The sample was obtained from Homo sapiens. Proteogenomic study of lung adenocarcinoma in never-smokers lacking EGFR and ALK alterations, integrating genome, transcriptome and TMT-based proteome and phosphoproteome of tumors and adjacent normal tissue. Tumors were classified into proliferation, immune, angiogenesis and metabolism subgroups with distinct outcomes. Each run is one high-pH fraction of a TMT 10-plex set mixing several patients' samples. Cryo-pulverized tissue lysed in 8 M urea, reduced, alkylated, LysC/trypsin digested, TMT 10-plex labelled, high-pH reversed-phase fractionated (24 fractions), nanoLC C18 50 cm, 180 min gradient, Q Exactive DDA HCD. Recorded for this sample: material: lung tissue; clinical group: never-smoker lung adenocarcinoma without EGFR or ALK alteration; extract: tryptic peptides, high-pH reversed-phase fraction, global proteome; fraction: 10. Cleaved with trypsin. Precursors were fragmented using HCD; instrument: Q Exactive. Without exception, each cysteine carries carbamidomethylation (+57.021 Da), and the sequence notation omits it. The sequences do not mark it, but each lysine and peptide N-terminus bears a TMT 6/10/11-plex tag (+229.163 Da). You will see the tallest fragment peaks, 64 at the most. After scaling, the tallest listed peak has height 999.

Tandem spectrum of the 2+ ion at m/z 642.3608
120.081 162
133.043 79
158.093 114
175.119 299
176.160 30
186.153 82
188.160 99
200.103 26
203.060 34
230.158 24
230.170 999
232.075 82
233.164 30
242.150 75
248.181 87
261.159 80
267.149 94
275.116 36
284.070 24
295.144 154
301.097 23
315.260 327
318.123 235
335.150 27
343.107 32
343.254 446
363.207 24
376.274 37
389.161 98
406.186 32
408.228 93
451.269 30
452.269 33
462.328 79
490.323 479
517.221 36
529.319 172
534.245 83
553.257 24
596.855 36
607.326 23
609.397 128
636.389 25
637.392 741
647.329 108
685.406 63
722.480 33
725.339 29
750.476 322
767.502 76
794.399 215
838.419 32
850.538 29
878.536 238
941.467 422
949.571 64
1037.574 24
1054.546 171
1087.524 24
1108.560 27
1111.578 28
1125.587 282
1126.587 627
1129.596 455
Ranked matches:
- LFFIQACR (confidence 99%)
Modifications: only the fixed ones | Molecular formula: C57[13C]4H95N14[15N]O13S | Precursor mass error: +0.9 ppm | Intensity explained: 70% | Cleavages seen: 7 of 7 | Source protein: Caspase-7 (CASP7, P55210) | Taxon: Homo sapiens | Order not fixed by the main ion series: none
Fragment assignments:
120.081 162 immonium F
133.043 79 immonium C(cam)
158.093 114 y1-NH3
175.119 299 y1
176.160 30 unknown
186.153 82 unknown
188.160 99 unknown
200.103 26 internal QA
203.060 34 unknown
230.158 24 unknown
230.170 999 cleaved tag
232.075 82 internal AC
233.164 30 internal FI-CO
242.150 75 internal IQ
248.181 87 unknown
261.159 80 internal FI
267.149 94 internal FF-CO
275.116 36 unknown
284.070 24 unknown
295.144 154 internal FF
301.097 23 unknown
315.260 327 a1
318.123 235 y2-NH3
335.150 27 y2
343.107 32 unknown
343.254 446 b1
363.207 24 unknown
376.274 37 unknown
389.161 98 y3-NH3
406.186 32 y3
408.228 93 internal FFI
451.269 30 unknown
452.269 33 unknown
462.328 79 a2
490.323 479 b2
517.221 36 y4-NH3
529.319 172 unknown
534.245 83 y4
553.257 24 unknown
596.855 36 unknown
607.326 23 unknown
609.397 128 a3
636.389 25 unknown
637.392 741 b3
647.329 108 y5
685.406 63 unknown
722.480 33 a4
725.339 29 unknown
750.476 322 b4
767.502 76 unknown
794.399 215 y6
838.419 32 unknown
850.538 29 a5
878.536 238 b5
941.467 422 y7
949.571 64 b6
1037.574 24 unknown
1054.546 171 unknown
1087.524 24 unknown
1108.560 27 unknown
1111.578 28 unknown
1125.587 282 unknown
1126.587 627 unknown
1129.596 455 unknown